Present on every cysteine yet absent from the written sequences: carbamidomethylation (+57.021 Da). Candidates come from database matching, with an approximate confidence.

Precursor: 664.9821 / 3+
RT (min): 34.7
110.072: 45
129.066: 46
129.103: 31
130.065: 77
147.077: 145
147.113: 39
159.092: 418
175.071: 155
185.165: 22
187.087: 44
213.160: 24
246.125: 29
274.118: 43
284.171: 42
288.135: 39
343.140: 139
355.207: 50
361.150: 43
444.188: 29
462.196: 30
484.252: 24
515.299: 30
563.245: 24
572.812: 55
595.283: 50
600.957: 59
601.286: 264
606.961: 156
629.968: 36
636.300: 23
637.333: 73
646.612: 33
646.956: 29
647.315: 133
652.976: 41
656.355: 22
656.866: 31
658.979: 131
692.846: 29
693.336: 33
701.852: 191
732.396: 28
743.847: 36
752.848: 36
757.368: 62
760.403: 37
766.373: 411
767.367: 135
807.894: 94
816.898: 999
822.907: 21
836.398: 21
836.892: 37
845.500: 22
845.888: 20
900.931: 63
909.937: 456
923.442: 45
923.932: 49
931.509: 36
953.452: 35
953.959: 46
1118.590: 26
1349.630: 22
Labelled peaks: 147.11 [y1 +K], 284.17 [y2 +H], 355.21 [y3 +A], 484.25 [y4 +E], 647.32 [y5 +Y], 760.40 [y6 +I], 515.30 [y8++ +RI], 572.81 [y9++ +D], 637.33 [y10++ +E], 701.85 [y11++ +E], 766.37 [y12++ +E], 816.90 [y13++ +T], 909.94 [y14++ +W], 606.96 [y14+++], 953.45 [y15++ +S], 175.07 [b2 +SS], 361.15 [b3 +W], 462.20 [b4 +T], 129.10 [y1-H2O], 692.85 [y11-H2O++], 693.34 [y11-NH3++], 757.37 [y12-H2O++], 807.89 [y13-H2O++], 900.93 [y14-H2O++], 343.14 [b3-H2O], 444.19 [b4-H2O], 147.08 [a2], 658.98 [p-H2O+++], 246.13 [internal SW-CO], 274.12 [internal SW], 288.14 [internal WT], 110.07 [immonium H], 159.09 [immonium W], 953.96 [y15++ M+1]
Leading candidate: SSWTEEEDRIIYEAHK
Confidence: 99%
Modifications: none
Calculated monoisotopic mass: 1991.9225 Da
Bonds covered: 14 of 15

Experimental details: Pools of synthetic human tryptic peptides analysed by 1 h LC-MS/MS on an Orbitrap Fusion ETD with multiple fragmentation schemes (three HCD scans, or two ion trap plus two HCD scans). Recorded for this sample: run type: standard. Which fragmentation method? HCD. These are synthetic peptides, not a digest.